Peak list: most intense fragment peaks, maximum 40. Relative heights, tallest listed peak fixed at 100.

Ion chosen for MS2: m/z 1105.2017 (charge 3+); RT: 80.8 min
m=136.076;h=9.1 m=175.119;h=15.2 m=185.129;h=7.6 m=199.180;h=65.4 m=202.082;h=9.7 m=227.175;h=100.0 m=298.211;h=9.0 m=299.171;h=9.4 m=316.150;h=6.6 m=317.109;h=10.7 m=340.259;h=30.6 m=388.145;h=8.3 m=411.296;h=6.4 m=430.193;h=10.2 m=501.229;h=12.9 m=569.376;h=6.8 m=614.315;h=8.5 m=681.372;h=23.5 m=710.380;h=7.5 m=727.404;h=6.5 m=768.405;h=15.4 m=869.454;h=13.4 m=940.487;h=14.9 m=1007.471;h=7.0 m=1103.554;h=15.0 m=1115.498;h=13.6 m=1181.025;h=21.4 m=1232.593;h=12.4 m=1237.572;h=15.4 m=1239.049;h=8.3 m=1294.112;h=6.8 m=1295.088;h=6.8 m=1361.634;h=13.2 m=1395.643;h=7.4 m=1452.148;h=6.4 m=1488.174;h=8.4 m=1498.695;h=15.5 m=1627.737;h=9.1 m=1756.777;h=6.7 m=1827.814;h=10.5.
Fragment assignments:
immonium Y: 136.076
y1+: 175.119
internal LA: 185.129
a2+: 199.180
b2+: 227.175
internal LLA: 298.211
internal LAN: 299.171
internal ESV: 316.150
b3+: 340.259
b4+: 411.296
y5+: 681.372
y6+: 768.405
y7+: 869.454
y8+: 940.487
y17++: 1007.471
y9+: 1103.554
y19++: 1115.498
y10+: 1232.593
y11+: 1361.634
y25++: 1452.148
y12+: 1498.695
y13+: 1627.737
y14+: 1756.777
y15+: 1827.814
Match: LLLANADIIM(ox)SESVAEEHEEYATSPFYVR
Match probability: 0.99
Alternative assignments: none close
Modified residues: oxidation on M10
Molecular formula: C147H225N35O50S
Calculated monoisotopic mass: 3312.5860 Da
Precursor error: -0.8 ppm
Cleavages seen: 17 of 28
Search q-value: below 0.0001
Organism: Drosophila melanogaster
Neutral mass: 3312.583 Da
Order taken from the database: N5-M10, S11-E12, S13-V14, P25-V28

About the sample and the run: Sample species: Drosophila melanogaster. Proteolysis: trypsin. Tandem mass spectra were obtained on Q Exactive by means of HCD fragmentation.